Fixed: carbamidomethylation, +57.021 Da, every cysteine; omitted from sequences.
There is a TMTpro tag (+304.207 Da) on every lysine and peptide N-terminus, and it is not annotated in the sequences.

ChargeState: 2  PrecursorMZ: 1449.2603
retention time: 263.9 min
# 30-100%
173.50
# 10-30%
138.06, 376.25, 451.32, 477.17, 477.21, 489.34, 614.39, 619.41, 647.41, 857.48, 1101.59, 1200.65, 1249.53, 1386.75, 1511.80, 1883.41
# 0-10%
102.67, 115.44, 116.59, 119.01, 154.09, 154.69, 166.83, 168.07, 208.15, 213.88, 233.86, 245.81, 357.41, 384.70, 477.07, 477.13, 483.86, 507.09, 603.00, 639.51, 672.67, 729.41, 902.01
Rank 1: ALGTPNNEVWPEVESLQDYK
Confidence in the match: high
Modifications: only the fixed ones
Mass error: -1.5 ppm
Explained intensity: 35%
Precursor neutral mass: 2896.506 Da
Fragment ions:
647.41: b4+
1511.80: y10+
614.39: y2+
489.34: b2+
376.25: b1+
451.32: y1+
1386.75: b10+
857.48: y4+
1101.59: b8+
1200.65: b9+
619.41: a4+
729.41: y3+

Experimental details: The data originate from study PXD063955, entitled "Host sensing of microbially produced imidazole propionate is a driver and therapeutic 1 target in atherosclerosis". This sample is of Mus musculus origin. Protease used: trypsin. Which instrument and fragmentation? Orbitrap Fusion and HCD.